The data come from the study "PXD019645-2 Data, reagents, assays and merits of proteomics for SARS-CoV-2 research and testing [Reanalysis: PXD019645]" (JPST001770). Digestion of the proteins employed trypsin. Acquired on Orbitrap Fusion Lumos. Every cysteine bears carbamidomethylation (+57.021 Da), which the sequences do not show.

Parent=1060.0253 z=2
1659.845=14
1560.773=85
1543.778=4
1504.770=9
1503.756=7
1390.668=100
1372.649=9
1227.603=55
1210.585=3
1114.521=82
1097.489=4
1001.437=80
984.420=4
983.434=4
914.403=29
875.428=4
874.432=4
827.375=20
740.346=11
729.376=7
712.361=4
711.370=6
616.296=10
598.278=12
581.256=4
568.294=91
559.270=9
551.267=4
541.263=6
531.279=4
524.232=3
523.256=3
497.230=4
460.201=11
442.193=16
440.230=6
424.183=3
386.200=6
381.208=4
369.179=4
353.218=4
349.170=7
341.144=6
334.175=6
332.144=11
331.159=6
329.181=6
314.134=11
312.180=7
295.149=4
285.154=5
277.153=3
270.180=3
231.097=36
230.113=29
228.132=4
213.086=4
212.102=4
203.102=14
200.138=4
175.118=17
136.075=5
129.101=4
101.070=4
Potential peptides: {"TETQVGIYILSSSGDGAQHR": "almost certain"}
Explained intensity: 93%
Neutral mass: 2118.036 Da
Order not shown by the fragments: T1-E2, G14-D15, G16-Q18
Fragment matches: 175.118 y1, 312.180 y2, 568.294 y5, 740.346 y7, 827.375 y8, 914.403 y9, 1001.437 y10, 1114.521 y11, 1227.603 y12, 1390.668 y13, 1503.756 y14, 1560.773 y15, 1659.845 y16, 231.097 b2, 332.144 b3, 460.201 b4, 559.270 b5, 616.296 b6, 729.376 b7, 295.149 y2-NH3, 551.267 y5-NH3, 983.434 y10-H2O, 984.420 y10-NH3, 1097.489 y11-NH3, 1210.585 y12-NH3, 1372.649 y13-H2O, 213.086 b2-H2O, 314.134 b3-H2O, 442.193 b4-H2O, 541.263 b5-H2O, 598.278 b6-H2O, 711.370 b7-H2O, 874.432 b8-H2O, 203.102 a2, 531.279 a5, 200.138 internal QV-CO, 212.102 internal TQ-H2O, 228.132 internal QV, 230.113 internal TQ, 270.180 internal VGI, 277.153 internal IY, 285.154 internal QVG, 329.181 internal TQV, 334.175 internal GIY, 386.200 internal TQVG, 101.070 Q immonium, 136.075 Y immonium, 875.428 b8-H2O 13C, 1504.770 y14 13C